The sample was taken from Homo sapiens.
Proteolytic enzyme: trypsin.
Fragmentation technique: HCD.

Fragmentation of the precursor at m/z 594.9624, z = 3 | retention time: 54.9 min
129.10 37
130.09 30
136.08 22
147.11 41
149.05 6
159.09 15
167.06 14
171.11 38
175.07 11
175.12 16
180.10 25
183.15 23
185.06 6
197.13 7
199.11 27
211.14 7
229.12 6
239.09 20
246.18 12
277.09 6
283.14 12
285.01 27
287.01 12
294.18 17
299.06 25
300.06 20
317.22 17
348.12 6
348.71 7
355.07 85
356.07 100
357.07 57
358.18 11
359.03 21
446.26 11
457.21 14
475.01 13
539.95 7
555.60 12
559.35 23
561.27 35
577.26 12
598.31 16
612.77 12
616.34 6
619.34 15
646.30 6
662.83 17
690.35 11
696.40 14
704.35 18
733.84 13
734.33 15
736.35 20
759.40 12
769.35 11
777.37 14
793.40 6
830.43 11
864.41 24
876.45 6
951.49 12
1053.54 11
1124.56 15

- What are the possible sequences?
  {"TPLM[+15.9949]EAAENNHLEAVK": 0.99}

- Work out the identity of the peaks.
  147.11 is y1 | 171.11 is a2 | 129.10 is y1-18 | 130.09 is y1-17 | 199.11 is b2 | 559.35 is y5 | 736.35 is y13^2 | 704.35 is y13-64^2 | 294.18 is b3-18 | 662.83 is y12^2 | 317.22 is y3 | 598.31 is y11^2 | 1124.56 is y10 | 696.40 is y6 | 612.77 is b11^2 | 246.18 is y2 | 446.26 is y4 | 769.35 is b14^2 | 358.18 is internal PLM[+15.9949] | 1053.54 is y9 | 348.71 is y6^2 | 348.12 is internal M[+15.9949]EA